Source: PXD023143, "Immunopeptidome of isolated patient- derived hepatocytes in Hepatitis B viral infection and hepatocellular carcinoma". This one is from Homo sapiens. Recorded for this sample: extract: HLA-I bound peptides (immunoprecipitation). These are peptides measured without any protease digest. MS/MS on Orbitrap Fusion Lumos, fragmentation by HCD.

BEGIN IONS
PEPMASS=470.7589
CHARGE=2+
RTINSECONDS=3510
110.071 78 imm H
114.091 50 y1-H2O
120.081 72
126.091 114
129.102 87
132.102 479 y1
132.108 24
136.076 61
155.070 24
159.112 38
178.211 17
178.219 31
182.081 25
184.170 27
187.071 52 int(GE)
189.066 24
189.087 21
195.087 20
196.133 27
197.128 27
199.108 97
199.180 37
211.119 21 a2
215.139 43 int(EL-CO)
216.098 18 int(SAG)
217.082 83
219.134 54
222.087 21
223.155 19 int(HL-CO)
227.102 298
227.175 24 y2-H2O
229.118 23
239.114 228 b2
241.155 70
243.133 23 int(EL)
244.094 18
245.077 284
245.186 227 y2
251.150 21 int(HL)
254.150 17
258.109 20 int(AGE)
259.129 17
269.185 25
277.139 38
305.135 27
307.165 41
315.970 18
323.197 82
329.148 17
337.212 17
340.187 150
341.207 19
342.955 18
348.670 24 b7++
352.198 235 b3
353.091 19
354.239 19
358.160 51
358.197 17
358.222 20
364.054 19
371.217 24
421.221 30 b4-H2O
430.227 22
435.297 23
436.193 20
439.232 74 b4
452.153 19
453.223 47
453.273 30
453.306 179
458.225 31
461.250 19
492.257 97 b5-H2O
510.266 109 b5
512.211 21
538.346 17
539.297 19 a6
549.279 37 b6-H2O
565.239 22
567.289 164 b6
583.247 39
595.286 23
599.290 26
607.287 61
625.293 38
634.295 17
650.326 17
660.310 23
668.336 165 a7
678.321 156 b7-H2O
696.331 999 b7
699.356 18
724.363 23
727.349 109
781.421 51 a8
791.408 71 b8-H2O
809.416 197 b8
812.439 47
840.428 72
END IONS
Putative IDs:
1. THLSAGELL	99%
Mods: none
Elemental formula: C41H69N11O14
Theoretical neutral mass: 939.5025 Da
Mass error: +0.7 ppm
Share of listed intensity explained: 54%
Bonds covered: 7 of 8
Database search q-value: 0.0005
Neutral mass: 939.503 Da
Order taken from the database: T1-H2